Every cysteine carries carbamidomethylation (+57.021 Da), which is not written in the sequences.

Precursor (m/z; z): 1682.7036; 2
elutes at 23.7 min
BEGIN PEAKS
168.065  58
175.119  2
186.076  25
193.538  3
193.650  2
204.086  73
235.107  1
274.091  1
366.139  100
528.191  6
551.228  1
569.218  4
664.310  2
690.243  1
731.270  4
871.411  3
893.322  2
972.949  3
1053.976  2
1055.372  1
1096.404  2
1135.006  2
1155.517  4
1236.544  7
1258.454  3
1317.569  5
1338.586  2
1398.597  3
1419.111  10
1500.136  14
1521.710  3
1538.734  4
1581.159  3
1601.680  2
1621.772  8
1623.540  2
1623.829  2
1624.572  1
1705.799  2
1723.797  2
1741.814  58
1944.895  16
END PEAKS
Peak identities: 175.119 (y1), 235.107 (b2), 551.228 (b5), 664.310 (b6), 168.065 (HexNAc-2H2O oxonium), 186.076 (HexNAc-H2O oxonium), 204.086 (HexNAc oxonium), 366.139 (HexHexNAc oxonium), 528.191 (Hex2HexNAc oxonium), 871.411 (Y1++), 972.949 (Y2++), 1053.976 (Y3++), 1135.006 (Y4++), 1538.734 (Y0), 1741.814 (Y1), 1944.895 (Y2)
Candidate: AYVCGIQNSVSAN(HexNAc5Hex5)R (fairly high)
Formula: C133H218N26O72S
Calculated mass: 3363.3917 Da
Mass error: +0.3 ppm
Intensity explained: 79%
Stretches of unproven order: A1-Y2, V3-G5, Q7-N13

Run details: Proteins were digested with trypsin. Tandem mass spectra were obtained by HCD.